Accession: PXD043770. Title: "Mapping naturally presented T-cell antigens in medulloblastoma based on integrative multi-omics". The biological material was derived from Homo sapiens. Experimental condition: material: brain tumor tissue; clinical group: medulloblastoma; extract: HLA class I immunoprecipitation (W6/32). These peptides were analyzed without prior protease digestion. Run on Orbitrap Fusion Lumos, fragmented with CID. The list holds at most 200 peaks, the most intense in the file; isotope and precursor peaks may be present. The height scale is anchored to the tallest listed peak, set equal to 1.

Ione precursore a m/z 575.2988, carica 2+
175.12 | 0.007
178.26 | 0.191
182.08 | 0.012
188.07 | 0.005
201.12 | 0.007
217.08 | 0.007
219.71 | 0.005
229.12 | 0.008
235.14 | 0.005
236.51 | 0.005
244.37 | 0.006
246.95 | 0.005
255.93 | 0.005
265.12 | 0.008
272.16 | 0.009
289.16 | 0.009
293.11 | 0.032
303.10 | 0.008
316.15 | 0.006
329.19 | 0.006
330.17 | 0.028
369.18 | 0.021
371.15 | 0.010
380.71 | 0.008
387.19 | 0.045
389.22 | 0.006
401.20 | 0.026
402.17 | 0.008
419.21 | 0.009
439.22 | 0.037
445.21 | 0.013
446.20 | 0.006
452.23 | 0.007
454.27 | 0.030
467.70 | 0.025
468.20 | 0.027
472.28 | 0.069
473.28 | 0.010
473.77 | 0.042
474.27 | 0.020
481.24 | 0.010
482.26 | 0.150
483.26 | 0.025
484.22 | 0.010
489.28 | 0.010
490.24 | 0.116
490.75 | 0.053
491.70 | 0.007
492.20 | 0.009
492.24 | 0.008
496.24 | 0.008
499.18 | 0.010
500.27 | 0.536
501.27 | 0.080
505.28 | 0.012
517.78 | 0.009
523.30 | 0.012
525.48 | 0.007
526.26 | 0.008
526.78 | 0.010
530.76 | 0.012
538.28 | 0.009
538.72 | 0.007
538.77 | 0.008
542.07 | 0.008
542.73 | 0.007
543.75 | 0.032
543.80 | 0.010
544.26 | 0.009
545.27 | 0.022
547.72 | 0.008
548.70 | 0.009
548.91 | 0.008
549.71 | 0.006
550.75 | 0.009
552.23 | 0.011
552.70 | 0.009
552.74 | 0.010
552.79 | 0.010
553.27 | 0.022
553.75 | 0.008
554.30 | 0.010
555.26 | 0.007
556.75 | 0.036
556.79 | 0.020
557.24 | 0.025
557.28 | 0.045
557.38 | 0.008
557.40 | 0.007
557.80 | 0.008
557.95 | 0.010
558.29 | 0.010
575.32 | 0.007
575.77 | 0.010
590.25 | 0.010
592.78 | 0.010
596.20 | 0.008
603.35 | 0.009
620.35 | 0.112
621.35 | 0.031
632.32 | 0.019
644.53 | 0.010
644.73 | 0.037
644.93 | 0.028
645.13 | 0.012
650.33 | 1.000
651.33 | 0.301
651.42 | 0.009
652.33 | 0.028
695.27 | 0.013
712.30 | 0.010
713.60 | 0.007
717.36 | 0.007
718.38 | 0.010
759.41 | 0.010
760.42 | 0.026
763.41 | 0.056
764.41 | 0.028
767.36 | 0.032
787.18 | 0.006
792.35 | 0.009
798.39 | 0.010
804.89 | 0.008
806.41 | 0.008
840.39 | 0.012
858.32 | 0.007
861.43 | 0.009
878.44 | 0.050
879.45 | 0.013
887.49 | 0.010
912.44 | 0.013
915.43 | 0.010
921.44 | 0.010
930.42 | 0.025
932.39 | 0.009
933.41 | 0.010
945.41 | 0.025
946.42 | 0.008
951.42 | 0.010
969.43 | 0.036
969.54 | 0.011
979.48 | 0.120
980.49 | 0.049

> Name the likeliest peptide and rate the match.
AVTDIPTYNR - very strong, 99%

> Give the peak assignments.
175.12 is y1 | 289.16 is y2 | 452.23 is y3 | 553.27 is y4 | 650.33 is y5 | 763.41 is y6 | 878.44 is y7 | 979.48 is y8 | 490.24 is y8^2+ | 272.16 is b3 | 387.19 is b4 | 500.27 is b5 | 861.43 is b8 | 632.32 is y5-H2O | 481.24 is y8-H2O^2+ | 369.18 is b4-H2O | 482.26 is b5-H2O | 472.28 is a5 | 201.12 is int. VT | 217.08 is int. TD | 229.12 is int. DI | 265.12 is int. TY | 316.15 is int. VTD | 330.17 is int. TDI | 473.28 is a5 iso1 | 483.26 is b5-H2O iso1 | 490.75 is y8^2+ iso1 | 501.27 is b5 iso1 | 651.33 is y5 iso1 | 764.41 is y6 iso1 | 879.45 is y7 iso1 | 980.49 is y8 iso1

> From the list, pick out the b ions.
b3, b4, b5 and b8.